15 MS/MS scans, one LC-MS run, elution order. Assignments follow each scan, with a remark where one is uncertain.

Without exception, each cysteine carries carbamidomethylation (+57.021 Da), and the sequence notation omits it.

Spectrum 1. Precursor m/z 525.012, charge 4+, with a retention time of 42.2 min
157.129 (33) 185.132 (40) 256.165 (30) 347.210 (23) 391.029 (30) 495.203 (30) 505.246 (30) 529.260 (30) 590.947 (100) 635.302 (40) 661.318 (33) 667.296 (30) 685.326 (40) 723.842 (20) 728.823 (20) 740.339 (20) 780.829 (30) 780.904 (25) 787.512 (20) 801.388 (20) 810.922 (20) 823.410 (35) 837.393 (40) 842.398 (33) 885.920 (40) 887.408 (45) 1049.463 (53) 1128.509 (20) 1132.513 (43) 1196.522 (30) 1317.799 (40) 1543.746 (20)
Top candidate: ALAAPLNIHGDHSDM[+15.9949]YLSR
Est. probability: 90%
Bonds covered: 9 of 18 | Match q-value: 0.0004
Assigned peaks:
185.132,b(2)
256.165,b(3)
590.947,y(15)^3
667.296,y(11)^2
685.326,y(5)
723.842,y(12)^2
837.393,y(14)^2
885.920,y(15)^2
887.408,y(7)
1132.513,y(10)-CH4SO
1196.522,y(10)

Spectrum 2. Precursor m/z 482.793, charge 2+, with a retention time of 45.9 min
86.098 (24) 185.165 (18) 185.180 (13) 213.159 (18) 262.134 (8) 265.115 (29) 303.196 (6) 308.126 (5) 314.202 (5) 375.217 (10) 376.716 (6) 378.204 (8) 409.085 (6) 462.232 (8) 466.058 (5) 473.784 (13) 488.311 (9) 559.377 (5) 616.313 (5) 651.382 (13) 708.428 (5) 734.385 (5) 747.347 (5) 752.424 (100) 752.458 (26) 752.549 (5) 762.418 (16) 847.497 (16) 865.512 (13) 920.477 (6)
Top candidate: VLTYLLDK
Est. probability: 99%
Bonds covered: 5 of 7 | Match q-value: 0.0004
Assigned peaks:
86.098,immonium L/I
185.165,a(2)
213.159,b(2)
314.202,b(3)
375.217,y(3)
376.716,y(6)^2
378.204,LTY internal
473.784,precursor-H2O^2
488.311,y(4)
651.382,y(5)
752.424,y(6)
847.497,y(7)-H2O
865.512,y(7)

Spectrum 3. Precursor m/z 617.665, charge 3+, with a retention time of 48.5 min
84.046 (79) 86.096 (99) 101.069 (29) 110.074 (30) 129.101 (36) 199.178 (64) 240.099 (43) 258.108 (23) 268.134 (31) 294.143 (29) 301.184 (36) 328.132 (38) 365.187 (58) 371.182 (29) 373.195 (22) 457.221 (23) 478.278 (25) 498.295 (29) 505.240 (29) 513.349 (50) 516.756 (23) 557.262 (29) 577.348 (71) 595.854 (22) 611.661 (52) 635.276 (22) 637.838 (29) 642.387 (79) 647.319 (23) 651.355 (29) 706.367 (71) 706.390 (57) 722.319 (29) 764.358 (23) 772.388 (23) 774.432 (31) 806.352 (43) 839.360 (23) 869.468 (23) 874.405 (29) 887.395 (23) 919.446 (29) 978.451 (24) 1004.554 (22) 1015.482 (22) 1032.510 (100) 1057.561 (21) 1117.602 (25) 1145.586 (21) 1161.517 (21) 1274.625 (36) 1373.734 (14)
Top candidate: IIDRFESNGLEVIAM[+15.9949]K
Est. probability: 90%
Bonds covered: 7 of 15 | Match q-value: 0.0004
Assigned peaks:
86.096,immonium L/I
129.101,y(1)-H2O
199.178,a(2)
294.143,y(2)
301.184,y(3)-CH4SO
365.187,y(3)
478.278,y(4)
498.295,b(4)
516.756,b(9)^2
577.348,y(5)
611.661,precursor-H2O^3
706.390,y(6)
1015.482,b(9)-NH3
1032.510,b(9)
1117.602,a(10)
1145.586,b(10)
1274.625,b(11)

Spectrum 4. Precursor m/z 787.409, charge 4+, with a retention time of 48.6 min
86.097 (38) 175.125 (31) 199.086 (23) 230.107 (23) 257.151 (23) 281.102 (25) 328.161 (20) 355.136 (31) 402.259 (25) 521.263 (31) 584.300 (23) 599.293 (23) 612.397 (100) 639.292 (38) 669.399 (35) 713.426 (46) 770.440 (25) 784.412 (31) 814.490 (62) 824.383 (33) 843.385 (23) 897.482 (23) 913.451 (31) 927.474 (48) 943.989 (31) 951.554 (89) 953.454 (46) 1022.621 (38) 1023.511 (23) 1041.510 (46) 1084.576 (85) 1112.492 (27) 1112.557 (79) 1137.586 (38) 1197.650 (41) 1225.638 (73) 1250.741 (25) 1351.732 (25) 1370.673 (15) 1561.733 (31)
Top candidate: AQEVAREEKAIQQENATIDAHTTPLINR
Est. probability: 90%
Bonds covered: 9 of 27 | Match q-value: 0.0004
Assigned peaks:
86.097,immonium L/I
521.263,b(9)^2
599.293,b(16)^3
713.426,y(6)
814.490,y(7)
913.451,b(8)
951.554,y(8)
1023.511,b(9)-H2O
1041.510,b(9)
1112.557,b(10)
1137.586,y(10)
1197.650,a(11)
1225.638,b(11)
1351.732,y(12)

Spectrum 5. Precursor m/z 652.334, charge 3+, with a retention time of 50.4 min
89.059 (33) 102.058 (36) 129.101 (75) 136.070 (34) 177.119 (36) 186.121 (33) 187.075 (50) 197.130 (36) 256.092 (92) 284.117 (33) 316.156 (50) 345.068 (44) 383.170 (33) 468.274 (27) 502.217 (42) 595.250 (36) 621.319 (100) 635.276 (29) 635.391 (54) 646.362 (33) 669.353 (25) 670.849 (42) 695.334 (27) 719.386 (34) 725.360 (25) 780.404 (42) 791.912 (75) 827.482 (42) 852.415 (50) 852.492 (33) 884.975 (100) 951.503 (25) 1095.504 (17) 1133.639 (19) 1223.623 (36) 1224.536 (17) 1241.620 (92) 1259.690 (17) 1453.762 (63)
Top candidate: GESVELVGFGKFETAEQK
Est. probability: 90%
Bonds covered: 6 of 17 | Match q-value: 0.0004
Assigned peaks:
187.075,b(2)
256.092,b(3)-H2O
502.217,b(5)
621.319,y(11)^2
670.849,y(12)^2
791.912,y(14)^2
852.415,y(7)
884.975,y(16)^2
1223.623,y(11)-H2O
1241.620,y(11)
1453.762,y(13)

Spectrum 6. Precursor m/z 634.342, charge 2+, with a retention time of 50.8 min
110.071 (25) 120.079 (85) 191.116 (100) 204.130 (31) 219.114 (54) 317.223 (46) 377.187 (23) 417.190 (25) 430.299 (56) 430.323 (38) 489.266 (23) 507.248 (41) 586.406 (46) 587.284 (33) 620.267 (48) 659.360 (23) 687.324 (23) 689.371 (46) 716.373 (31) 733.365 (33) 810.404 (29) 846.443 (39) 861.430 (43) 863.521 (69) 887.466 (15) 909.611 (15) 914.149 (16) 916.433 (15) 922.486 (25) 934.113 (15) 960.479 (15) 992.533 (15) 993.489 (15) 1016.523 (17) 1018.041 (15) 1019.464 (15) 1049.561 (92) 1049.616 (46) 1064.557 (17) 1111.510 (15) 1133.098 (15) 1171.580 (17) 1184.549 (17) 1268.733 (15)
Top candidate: AFGENYGVLLGK
Est. probability: 90%
Bonds covered: 5 of 11 | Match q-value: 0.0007
Assigned peaks:
120.079,immonium F
191.116,a(2)
204.130,y(2)
219.114,b(2)
317.223,y(3)
430.299,y(4)
992.533,y(9)
1049.561,y(10)
1064.557,b(10)

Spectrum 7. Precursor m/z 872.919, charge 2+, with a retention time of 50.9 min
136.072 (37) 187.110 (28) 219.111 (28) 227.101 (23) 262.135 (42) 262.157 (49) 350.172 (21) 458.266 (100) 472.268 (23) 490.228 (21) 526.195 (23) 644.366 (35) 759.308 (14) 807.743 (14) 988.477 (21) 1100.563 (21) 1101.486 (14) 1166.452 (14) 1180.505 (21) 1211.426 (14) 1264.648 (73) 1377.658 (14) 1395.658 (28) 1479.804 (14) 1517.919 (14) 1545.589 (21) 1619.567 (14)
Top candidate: SVYMGDSDFVSVPVDK
Est. probability: 80%
Competing matches: SVYM[+15.9949]GDADFVSVPVDK 10%
Different peptides fit this precursor.
Assigned peaks for the first candidate:
187.110,b(2)
262.135,y(2)
350.172,b(3)
458.266,y(4)
644.366,y(6)
1101.486,b(10)
1377.658,y(13)-H2O
1395.658,y(13)

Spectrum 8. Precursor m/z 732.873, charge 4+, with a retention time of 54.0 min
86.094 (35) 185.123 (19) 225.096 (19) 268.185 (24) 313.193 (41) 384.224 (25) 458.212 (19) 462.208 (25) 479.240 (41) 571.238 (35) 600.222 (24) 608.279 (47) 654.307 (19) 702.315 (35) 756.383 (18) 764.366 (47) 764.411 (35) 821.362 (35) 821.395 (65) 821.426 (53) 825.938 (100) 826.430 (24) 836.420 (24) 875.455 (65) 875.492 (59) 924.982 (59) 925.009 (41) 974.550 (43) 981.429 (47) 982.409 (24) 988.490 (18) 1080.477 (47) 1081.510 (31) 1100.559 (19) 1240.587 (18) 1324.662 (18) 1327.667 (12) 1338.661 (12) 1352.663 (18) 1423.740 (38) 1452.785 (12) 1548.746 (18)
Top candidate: AIQLAHDSIMLGRDEVVVCGGVENMSK
Est. probability: 80%
Competing matches: AIQLAHDAIM[+15.9949]LGRDEVVVCGGVENMSK 5%
Different peptides fit this precursor.
Assigned peaks for the first candidate:
86.094,immonium L/I
313.193,b(3)
462.208,y(4)-NH3
479.240,y(4)
608.279,y(5)
764.366,y(7)
821.395,y(8)
825.938,b(15)^2
836.420,b(8)
875.455,b(16)^2
924.982,b(17)^2
981.429,y(9)
1080.477,y(10)
1081.510,y(20)-H2O^2

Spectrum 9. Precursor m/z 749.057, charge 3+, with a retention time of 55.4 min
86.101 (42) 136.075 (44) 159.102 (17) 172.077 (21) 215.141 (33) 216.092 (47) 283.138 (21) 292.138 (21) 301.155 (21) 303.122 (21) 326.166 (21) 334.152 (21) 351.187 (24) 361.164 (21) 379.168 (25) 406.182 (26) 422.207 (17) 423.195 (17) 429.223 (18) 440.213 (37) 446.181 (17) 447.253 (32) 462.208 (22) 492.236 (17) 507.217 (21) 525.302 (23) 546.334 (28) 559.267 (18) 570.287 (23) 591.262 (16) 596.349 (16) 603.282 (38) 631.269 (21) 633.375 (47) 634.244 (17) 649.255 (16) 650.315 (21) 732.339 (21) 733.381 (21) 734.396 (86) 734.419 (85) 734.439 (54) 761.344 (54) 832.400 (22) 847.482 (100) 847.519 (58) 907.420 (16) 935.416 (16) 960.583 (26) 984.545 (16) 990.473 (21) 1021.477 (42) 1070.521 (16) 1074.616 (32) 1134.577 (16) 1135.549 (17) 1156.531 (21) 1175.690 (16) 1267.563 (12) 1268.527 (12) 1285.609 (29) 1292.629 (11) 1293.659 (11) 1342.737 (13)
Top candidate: EITNYQTGYTNIITSVNSVK
Est. probability: 90%
Bonds covered: 7 of 19 | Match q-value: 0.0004
Assigned peaks:
136.075,immonium Y
215.141,a(2)
326.166,b(3)-H2O
440.213,b(4)-H2O
447.253,y(4)
507.217,TNYQ internal
546.334,y(5)
603.282,b(5)-H2O
734.396,y(7)
832.400,b(7)-H2O
847.482,y(8)
907.420,b(8)
960.583,y(9)
1074.616,y(10)
1267.563,b(11)-H2O
1268.527,b(11)-NH3

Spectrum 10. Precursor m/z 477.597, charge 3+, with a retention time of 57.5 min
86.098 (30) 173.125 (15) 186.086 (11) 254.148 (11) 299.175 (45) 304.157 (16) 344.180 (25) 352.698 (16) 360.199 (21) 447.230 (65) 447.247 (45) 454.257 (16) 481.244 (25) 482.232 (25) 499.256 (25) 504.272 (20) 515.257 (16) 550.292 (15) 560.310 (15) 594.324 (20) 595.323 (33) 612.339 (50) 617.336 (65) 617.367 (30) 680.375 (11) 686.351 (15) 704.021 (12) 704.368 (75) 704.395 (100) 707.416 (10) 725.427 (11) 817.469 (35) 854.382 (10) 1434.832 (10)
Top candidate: EALNSLVSGISNAR
Est. probability: 55%
Competing matches: DALNSLISGISNAR 30%
Different peptides fit this precursor.
Assigned peaks for the first candidate:
86.098,immonium L/I
360.199,y(3)
447.230,y(4)
550.292,y(11)-H2O^2
560.310,y(5)
617.336,y(6)
686.351,y(7)-H2O
704.368,y(7)

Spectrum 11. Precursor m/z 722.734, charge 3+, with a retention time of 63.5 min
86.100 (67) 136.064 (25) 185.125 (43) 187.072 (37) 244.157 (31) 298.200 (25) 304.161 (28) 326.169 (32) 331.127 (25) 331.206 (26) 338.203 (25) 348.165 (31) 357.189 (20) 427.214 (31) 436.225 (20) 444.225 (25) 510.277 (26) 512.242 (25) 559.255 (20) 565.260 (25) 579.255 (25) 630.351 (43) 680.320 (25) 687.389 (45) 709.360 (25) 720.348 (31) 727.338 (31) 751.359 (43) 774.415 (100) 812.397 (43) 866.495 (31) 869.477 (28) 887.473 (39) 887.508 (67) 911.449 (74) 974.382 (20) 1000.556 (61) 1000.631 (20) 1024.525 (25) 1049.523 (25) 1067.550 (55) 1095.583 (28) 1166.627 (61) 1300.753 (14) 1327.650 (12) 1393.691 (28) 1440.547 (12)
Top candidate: ALAPIDGEVSNVLLSGGELSPK
Est. probability: 60%
Competing matches: something unlisted 40%
Assigned peaks:
185.125,b(2)
326.169,PID internal
331.127,SGGE internal
630.351,y(6)
869.477,y(9)-H2O
887.473,y(9)
1000.556,y(10)
1049.523,b(11)-H2O
1067.550,b(11)
1166.627,b(12)

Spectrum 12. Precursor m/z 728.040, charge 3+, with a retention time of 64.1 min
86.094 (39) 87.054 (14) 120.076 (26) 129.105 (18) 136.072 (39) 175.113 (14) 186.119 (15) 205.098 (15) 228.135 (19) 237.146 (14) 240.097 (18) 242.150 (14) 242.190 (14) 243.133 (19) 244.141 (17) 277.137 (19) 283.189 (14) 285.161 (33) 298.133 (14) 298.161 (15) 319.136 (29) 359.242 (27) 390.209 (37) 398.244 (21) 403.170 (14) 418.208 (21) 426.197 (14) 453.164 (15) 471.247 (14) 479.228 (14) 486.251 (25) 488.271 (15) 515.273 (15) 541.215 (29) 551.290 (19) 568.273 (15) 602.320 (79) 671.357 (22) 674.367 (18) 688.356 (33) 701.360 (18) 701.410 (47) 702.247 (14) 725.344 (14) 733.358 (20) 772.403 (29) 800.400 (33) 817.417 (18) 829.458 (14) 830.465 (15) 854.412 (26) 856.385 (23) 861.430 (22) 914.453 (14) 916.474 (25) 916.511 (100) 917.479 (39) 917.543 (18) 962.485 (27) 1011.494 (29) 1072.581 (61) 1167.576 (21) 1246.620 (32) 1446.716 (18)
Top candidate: ILNGICEYFGVSQVNEALR
Est. probability: 90%
Bonds covered: 6 of 18 | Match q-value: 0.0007
Assigned peaks:
86.094,immonium L/I
359.242,y(3)
398.244,b(4)
671.357,b(6)
772.403,a(7)
800.400,b(7)
829.458,y(7)
830.465,y(7) isotope
1072.581,y(10)

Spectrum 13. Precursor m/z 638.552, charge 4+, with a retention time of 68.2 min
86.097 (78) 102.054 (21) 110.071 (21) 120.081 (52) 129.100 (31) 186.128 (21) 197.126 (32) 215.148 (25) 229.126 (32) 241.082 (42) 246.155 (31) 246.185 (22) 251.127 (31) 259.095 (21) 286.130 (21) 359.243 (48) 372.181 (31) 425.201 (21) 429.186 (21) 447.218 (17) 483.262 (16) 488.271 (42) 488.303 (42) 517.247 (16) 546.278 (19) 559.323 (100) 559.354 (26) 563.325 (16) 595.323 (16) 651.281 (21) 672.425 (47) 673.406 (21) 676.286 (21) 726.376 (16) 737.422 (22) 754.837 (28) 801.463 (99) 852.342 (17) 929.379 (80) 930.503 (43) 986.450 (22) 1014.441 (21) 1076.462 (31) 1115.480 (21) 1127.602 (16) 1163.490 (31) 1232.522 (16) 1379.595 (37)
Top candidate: MFDSRYEFSSEELEEIAEIAR
Est. probability: 90%
Bonds covered: 8 of 20 | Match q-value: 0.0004
Assigned peaks:
86.097,immonium L/I
120.081,immonium F
229.126,y(2)-NH3
246.155,y(2)
251.127,a(2)
359.243,y(3)
372.181,EEL internal
559.323,y(5)
801.463,y(7)
929.379,b(7)
930.503,y(8)
1076.462,b(8)
1163.490,b(9)
1232.522,b(10)-H2O

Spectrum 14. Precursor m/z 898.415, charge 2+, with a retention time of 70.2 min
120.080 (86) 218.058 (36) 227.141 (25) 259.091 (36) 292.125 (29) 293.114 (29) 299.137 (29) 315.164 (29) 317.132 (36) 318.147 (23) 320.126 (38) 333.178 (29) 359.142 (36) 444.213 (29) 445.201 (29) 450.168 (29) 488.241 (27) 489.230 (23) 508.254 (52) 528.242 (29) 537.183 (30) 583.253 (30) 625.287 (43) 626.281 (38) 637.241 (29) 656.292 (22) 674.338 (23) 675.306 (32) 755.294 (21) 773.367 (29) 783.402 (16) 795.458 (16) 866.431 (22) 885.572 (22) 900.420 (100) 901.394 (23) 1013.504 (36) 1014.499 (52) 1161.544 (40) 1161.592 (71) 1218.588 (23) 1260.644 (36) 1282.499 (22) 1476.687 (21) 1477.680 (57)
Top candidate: DGFGCVFLGAFYEEGK
Est. probability: 90%
Bonds covered: 6 of 15 | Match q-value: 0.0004
Assigned peaks:
120.080,immonium F
292.125,a(3)
315.164,y(3)-H2O
317.132,GCV internal
320.126,b(3)
333.178,y(3)
359.142,b(4)-H2O
444.213,y(4)-H2O
445.201,y(4)-NH3
537.183,b(5)
625.287,y(5)
900.420,y(8)
1013.504,y(9)
1476.687,y(13)

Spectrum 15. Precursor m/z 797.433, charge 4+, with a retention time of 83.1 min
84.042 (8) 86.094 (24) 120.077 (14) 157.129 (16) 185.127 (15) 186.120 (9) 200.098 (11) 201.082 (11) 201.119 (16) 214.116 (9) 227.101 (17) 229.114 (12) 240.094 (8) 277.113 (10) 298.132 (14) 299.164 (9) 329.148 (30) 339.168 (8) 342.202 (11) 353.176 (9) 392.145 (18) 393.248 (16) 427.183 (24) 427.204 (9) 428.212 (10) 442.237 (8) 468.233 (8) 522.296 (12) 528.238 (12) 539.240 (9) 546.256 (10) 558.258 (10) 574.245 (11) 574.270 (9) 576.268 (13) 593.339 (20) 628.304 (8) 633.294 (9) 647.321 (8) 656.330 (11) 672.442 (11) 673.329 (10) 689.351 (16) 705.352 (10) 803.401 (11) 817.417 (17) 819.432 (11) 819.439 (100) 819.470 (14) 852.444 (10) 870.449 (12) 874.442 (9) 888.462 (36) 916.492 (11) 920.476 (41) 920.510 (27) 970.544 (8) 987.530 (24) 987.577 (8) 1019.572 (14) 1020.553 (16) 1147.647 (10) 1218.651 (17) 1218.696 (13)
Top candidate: ALFEDIQAVIAEQLNVDVAQVTPEAEFVK
Est. probability: 85%
Competing matches: ALFEDIQAVIAEQLNVDAVQVTPEAEFVK 5%
Different peptides fit this precursor.
Bonds covered: 12 of 28 | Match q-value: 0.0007
Assigned peaks for the first candidate:
86.094,immonium L/I
185.127,b(2)
329.148,AEQ internal
353.176,y(6)-NH3^2
393.248,y(3)
427.183,PEAE internal
522.296,y(4)
558.258,b(5)-H2O
576.268,b(5)
593.339,y(5)
673.329,PEAEFV internal
689.351,b(6)
705.352,y(6)-NH3
817.417,b(7)
819.432,y(7)
870.449,b(8)-H2O
888.462,b(8)
920.476,y(8)
987.530,b(9)
1218.651,y(11)

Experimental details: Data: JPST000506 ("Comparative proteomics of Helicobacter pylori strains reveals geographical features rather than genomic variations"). Conditions of this sample: organism: Helicobacter pylori. The protease used was trypsin.